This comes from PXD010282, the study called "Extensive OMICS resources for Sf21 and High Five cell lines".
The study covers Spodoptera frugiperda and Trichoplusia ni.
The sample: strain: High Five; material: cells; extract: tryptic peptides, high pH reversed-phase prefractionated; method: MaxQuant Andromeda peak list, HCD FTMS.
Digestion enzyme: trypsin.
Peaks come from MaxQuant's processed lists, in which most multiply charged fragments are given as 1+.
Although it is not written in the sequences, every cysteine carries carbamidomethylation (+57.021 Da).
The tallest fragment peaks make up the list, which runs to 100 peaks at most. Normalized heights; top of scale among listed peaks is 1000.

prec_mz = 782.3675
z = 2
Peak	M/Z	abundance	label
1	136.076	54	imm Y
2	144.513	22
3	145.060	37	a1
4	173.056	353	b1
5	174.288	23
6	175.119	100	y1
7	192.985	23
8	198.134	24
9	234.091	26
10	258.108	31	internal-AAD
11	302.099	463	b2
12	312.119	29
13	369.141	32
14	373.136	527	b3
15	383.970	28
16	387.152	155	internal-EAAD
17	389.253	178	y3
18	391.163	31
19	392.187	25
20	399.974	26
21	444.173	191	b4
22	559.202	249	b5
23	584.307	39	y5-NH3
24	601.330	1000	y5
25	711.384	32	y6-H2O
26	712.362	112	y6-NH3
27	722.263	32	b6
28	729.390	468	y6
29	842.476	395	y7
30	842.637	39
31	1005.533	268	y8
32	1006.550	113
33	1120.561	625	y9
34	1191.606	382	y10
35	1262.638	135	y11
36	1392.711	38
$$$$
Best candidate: [Carbamyl]-EEAADYLQPDTIR [very likely]
PTMs: carbamylation on the N-terminus
Theoretical neutral mass: 1562.7213 Da
Matched intensity: 92%
Bonds covered: 10 of 12
Order not fixed by the main ion series: P9-D10, T11-I12